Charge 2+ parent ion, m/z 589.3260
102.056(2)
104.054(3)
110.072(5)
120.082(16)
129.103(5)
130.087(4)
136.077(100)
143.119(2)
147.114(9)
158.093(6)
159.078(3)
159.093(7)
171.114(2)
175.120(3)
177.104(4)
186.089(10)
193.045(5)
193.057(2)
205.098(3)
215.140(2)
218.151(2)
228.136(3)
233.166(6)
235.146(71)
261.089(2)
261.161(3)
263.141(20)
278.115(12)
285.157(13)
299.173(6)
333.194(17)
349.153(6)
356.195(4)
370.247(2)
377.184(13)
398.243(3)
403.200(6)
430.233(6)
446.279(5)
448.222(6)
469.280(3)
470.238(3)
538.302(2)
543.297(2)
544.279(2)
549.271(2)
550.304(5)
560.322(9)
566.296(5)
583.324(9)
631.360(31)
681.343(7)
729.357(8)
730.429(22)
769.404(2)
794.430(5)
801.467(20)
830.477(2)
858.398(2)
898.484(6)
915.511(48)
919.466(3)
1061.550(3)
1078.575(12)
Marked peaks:
147.114,y1+
333.194,y2+
446.279,y3+
560.322,y4+
631.360,y5+
730.429,y6+
801.467,y7+
915.511,y8+
1078.575,y9+
263.141,b2+
377.184,b3+
448.222,b4+
129.103,y1-H2O+
130.087,y1-NH3+
543.297,y4-NH3+
898.484,y8-NH3+
1061.550,y9-NH3+
235.146,a2+
143.119,internal AV-CO
158.093,internal NA-CO
171.114,internal AV
186.089,internal NA
228.136,internal NL
278.115,internal YN
285.157,internal NAV
299.173,internal ANL
349.153,internal YNA
356.195,internal NAVA
398.243,internal VANL
136.077,Y immonium
159.093,W immonium
Leading candidate: VYNAVANLWK
Probability correct: 0.99
Elemental formula: C56H84N14O14 | Theoretical neutral mass: 1176.6291 Da | Precursor mass error: +7.0 ppm | Share of listed intensity explained: 78% | Bonds covered: 9 of 9 | From protein: Cyclic GMP-AMP phosphodiesterase SMPDL3A (SMPDL3A, Q92484) | Protein positions: 167-176 | Species: Homo sapiens | Observed mass: 1176.637 Da | Order taken from the database: none

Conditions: Biological source: Homo sapiens. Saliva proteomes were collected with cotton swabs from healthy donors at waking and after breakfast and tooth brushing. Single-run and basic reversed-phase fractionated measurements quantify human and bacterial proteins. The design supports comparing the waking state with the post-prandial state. Protease used: trypsin. Which fragmentation method? HCD.